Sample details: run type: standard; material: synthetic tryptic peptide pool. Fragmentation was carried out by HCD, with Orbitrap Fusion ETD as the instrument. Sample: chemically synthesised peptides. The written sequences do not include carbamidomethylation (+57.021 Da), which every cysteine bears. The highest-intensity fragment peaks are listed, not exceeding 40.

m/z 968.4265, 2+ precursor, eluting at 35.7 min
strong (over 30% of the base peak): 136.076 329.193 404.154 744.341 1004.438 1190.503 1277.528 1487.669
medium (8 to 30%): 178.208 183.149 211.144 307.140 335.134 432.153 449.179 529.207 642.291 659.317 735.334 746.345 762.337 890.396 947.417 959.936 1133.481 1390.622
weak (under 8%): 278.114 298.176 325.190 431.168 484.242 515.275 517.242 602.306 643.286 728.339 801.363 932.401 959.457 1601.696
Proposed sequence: GGGYNPLSGEGGGACSWRPG - 98%
Modifications: only the fixed ones
Intensity explained: 89%
Bonds covered: 13 of 19
Observed mass: 1934.838 Da
Annotation: 1277.528 y13, 329.193 y3, 1487.669 y15, 1190.503 y12, 744.341 y15++, 1004.438 y10, 136.076 immonium Y, 307.140 a4, 947.417 y9, 1133.481 y11, 746.345 b8, 762.337 y6, 890.396 y8, 432.153 b5-NH3, 659.317 b7, 449.179 b5, 642.291 b7-NH3, 183.149 internal PL-CO, 529.207 b6-NH3, 1390.622 y14, 335.134 b4, 735.334 y15-H2O++, 211.144 internal PL, 484.242 internal PLSGE, 602.306 y5, 278.114 internal YN, 801.363 y16++, 643.286 b7-NH3 13C, 325.190 internal NPL, 298.176 internal PLS, 431.168 b5-H2O, 515.275 y4, 728.339 b8-H2O